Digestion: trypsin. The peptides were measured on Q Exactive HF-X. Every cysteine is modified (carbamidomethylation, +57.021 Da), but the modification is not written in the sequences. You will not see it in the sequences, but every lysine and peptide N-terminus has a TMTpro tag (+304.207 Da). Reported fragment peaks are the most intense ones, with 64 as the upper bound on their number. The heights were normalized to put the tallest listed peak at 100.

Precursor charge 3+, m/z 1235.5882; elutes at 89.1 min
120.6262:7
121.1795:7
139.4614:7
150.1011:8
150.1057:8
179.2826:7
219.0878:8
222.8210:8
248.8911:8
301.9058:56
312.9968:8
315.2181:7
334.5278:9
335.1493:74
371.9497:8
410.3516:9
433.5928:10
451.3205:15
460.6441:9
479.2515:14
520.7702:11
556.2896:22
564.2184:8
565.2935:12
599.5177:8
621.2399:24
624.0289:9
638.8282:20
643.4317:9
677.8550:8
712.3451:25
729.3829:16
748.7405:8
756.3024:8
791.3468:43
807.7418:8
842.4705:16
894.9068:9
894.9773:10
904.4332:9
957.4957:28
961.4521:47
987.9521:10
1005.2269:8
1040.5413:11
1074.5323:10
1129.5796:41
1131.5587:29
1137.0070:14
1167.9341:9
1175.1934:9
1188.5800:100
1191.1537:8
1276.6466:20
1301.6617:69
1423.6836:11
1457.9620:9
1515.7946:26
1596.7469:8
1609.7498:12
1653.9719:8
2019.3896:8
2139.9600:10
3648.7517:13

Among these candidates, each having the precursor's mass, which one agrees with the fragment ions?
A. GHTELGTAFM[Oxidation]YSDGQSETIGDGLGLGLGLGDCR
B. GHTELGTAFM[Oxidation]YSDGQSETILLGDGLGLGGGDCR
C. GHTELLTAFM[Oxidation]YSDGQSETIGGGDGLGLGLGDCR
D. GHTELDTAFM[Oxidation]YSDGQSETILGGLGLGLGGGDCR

Option D.

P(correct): 99%
Ions assigned:
* 1188.5800 = y13
* 335.1493 = y2
* 1301.6617 = y14
* 961.4521 = y10
* 791.3468 = y8
* 1129.5796 = b8
* 1131.5587 = y12
* 957.4957 = b6
* 1515.7946 = y16
* 712.3451 = b10^2
* 621.2399 = y6
* 556.2896 = b8-H2O^2
* 638.8282 = b9^2
* 1276.6466 = b9
* 729.3829 = b4
* 842.4705 = b5
* 1137.0070 = b18-H2O^2
* 479.2515 = b6^2
* 565.2935 = b8^2
* 520.7702 = b7-H2O^2
* 1040.5413 = b7-H2O
* 1423.6836 = b10
* 1074.5323 = y11
* 904.4332 = y9
* 894.9068 = b13^2
* 564.2184 = y5